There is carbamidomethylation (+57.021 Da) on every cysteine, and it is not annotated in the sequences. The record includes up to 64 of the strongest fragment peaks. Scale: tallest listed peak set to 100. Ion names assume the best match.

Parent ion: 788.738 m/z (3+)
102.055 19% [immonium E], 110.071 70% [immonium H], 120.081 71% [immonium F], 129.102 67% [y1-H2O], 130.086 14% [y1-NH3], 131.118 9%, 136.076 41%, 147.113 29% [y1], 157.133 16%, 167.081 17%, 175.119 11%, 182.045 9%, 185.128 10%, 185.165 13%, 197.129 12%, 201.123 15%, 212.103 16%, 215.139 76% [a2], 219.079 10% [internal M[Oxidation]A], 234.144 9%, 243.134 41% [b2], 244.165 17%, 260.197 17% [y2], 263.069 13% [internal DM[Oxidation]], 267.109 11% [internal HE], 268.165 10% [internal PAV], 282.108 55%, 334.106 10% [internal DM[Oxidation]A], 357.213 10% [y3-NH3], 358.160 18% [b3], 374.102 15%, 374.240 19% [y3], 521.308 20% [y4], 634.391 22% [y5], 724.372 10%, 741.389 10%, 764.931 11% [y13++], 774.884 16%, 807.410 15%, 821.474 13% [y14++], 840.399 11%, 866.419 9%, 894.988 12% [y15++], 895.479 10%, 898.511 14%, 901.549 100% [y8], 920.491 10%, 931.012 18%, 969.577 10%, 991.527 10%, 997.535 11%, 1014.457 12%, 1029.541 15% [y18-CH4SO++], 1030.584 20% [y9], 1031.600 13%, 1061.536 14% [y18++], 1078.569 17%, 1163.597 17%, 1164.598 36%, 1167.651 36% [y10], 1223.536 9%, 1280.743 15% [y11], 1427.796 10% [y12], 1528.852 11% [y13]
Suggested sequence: IEDM[Oxidation]AM[Oxidation]LTFLHEPAVLFNLK
Assignment confidence: near certain, 99%
Mods: oxidation on M4 and oxidation on M6
Monoisotopic mass: 2363.1905 Da
Share of listed intensity explained: 61%
Bonds covered: 15 of 19
Protein match: Myosin-6 (MYH6, P13533)
Protein's organism: Homo sapiens
Order taken from the database: I1-E2, M4-A5, P13-V15

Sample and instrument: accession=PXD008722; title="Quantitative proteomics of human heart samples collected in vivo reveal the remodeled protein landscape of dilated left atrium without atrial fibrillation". This sample is of Homo sapiens origin. The digestion used trypsin. The peptide ions were fragmented by HCD; the mass spectrometer was Q Exactive.